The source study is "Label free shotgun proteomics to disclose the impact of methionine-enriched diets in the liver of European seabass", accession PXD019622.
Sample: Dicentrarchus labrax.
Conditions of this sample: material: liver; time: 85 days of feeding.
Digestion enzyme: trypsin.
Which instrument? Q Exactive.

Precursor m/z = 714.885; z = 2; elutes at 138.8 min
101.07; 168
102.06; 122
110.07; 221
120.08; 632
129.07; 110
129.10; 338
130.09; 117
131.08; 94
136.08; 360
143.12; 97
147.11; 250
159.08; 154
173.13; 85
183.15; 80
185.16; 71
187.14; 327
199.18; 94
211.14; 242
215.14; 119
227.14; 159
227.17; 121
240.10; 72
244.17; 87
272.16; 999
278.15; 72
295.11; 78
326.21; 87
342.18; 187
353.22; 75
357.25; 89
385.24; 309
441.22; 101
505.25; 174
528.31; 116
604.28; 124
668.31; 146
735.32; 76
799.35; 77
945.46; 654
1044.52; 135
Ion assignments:
  147.11 y1
  278.15 y2
  441.22 y3
  604.28 y4
  735.32 y5
  945.46 y7
  1044.52 y8
  159.08 b2
  272.16 b3
  385.24 b4
  129.10 y1-H2O
  130.09 y1-NH3
  131.08 a2
  244.17 a3
  357.25 a4
  183.15 int. PL-CO
  199.18 int. IL-CO
  211.14 int. PL
  227.17 int. IL
  295.11 int. MY
  342.18 int. PLM
  505.25 int. PLMY
  668.31 int. PLMYY
  799.35 int. PLMYYM
  136.08 imm Y
Interpretation: SAILVPLMYYMK
Confidence: confident
Lower-ranked matches: none
Molecular formula: C68H109N13O16S2
Calculated monoisotopic mass: 1427.7557 Da
Cleavages seen: 9 of 11
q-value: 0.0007
Source protein: Cytochrome c1, heme protein, mitochondrial (LOC127371142, A0A8C4ENC9)
Position in protein: 278-289
Protein's organism: Dicentrarchus labrax
Observed mass: 1427.755 Da
Specificity: one end was not made by the enzyme